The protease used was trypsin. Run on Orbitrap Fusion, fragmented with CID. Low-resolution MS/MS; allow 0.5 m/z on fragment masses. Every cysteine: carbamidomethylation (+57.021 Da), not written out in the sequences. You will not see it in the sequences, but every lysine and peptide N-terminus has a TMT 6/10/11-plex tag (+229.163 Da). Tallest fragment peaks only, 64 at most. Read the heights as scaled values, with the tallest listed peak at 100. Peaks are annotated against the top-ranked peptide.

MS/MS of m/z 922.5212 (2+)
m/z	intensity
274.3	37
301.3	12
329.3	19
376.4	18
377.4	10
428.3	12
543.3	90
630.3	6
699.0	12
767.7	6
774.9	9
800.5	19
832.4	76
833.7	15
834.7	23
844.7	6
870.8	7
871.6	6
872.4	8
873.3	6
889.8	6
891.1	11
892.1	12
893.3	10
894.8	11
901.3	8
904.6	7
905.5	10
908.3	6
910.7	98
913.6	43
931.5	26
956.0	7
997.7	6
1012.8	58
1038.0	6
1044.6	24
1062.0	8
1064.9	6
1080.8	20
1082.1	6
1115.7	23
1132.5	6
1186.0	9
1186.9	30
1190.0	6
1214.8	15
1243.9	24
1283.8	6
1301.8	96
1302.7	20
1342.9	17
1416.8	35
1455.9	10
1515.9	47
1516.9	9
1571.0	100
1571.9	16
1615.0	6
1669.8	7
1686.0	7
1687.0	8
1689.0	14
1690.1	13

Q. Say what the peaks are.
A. {"b_13": 1571.0, "y_12": 1301.8, "b_3": 543.3, "b_6": 832.4, "y_9": 1012.8, "y_14": 1515.9, "y_2": 274.3, "y_13": 1416.8, "b_7": 931.5, "b_8": 1044.6, "b_10": 1243.9, "b_9": 1115.7, "y_12 M+1": 1302.7, "b_1": 329.3, "y_7": 800.5, "b_11": 1342.9, "b_13 M+1": 1571.9, "y_11": 1214.8, "b_2": 428.3, "a_1": 301.3, "b_12": 1455.9, "y_14 M+1": 1516.9, "b_14": 1669.8, "b_4": 630.3, "y_12-18": 1283.8}

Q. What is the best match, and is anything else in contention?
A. VVDSSDVIAQVLDVR
ID confidence: 99%

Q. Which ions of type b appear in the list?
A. b1, b2, b3, b4, b6, b7, b8, b9, b10, b11, b12, b13 and b14.

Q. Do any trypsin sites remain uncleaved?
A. Missed sites: 0.

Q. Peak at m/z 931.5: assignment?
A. Ion: b_7. m/z: 931.5. Corresponds to the first 7 residues (VVDSSDV), charge 1+.

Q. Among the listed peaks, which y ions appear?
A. y2, y7, y9, y11, y12, y13 and y14.